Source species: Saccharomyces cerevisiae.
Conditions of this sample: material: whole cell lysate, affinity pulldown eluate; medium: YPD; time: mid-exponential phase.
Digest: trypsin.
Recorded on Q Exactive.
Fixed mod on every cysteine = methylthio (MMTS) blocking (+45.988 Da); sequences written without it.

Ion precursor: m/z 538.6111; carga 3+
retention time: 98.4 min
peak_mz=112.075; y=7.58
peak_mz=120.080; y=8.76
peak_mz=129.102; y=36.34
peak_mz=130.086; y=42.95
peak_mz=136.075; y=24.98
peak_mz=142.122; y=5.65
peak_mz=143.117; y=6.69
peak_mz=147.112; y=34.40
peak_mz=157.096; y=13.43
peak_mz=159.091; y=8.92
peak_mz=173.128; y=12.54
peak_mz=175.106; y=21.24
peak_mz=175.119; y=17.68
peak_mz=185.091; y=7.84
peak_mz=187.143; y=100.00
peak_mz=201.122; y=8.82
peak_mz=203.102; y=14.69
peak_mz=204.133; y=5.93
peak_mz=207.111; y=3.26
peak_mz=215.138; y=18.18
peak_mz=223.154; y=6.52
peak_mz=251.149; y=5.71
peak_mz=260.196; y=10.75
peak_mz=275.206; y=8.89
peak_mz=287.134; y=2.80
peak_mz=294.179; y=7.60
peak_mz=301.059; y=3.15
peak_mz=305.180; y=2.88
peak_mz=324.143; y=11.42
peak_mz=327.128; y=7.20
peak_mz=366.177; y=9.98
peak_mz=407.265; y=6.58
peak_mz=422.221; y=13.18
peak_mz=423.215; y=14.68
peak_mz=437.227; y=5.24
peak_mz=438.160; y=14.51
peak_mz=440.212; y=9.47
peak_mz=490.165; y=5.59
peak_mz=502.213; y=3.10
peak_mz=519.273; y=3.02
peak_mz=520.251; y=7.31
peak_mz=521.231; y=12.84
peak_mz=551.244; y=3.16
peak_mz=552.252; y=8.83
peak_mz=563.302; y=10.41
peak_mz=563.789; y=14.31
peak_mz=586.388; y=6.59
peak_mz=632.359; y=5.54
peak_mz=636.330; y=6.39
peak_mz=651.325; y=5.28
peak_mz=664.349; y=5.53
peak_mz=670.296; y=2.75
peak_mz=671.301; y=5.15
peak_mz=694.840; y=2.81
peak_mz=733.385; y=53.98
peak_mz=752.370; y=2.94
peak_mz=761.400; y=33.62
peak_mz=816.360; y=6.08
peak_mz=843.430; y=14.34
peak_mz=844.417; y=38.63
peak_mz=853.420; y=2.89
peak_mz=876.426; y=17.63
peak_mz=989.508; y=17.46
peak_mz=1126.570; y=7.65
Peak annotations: 129.102 y1-H2O+, 130.086 y1-NH3+, 147.112 y1+, 159.091 imm(W), 175.106 a2+, 185.091 b2-H2O+, 203.102 b2+, 260.196 y2+, 366.177 internal-HID, 423.215 internal-VWH, 437.227 internal-WHI, 502.213 internal-PTSSE, 552.252 internal-WHID, 563.302 y5+, 563.789 y10++, 664.349 y6+, 761.400 y7+, 853.420 b7+, 876.426 y8+, 989.508 y9+, 1126.570 y10+
Call: TTVWHIDPTSSELK
Chance of being right: 99%
PTMs: none; Precursor error: +1.1 ppm; Bonds covered: 9 of 13; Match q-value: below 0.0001; Precursor neutral mass: 1612.811 Da